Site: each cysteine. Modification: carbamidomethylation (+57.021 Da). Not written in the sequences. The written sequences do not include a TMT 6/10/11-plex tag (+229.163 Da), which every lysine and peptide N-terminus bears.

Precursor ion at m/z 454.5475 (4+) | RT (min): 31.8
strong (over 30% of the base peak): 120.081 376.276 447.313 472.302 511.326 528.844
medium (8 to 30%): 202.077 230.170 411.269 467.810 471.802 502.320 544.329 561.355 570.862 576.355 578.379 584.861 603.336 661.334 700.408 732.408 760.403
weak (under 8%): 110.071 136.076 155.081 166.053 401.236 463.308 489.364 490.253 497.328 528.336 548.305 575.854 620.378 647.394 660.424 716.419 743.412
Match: KLGADLVVNAK
Conf.: almost certain
Modified residues: only the fixed ones | Elemental formula: C74[13C]12H150N17[15N]3O21 | Calculated mass: 1814.1598 Da | Precursor mass error: +0.6 ppm | Intensity explained: 48% | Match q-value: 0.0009 | Precursor neutral mass: 1814.161 Da
What each peak is: [(376.276, "y1"), (447.313, "y2"), (561.355, "y3"), (660.424, "y4"), (472.302, "b5^2+"), (528.844, "b6^2+"), (578.379, "b7^2+"), (544.329, "y3-17"), (230.170, "tag ion")]

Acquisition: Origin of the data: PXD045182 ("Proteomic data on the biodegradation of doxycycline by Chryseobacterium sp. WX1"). Organism: Chryseobacterium sp. P567. Sample details: strain: WX1; material: cells; time: 24 h; medium: doxycycline degradation medium. Peptides were generated by digestion with trypsin. The mass spectrometer used was Orbitrap Exploris 480, with HCD as the fragmentation method.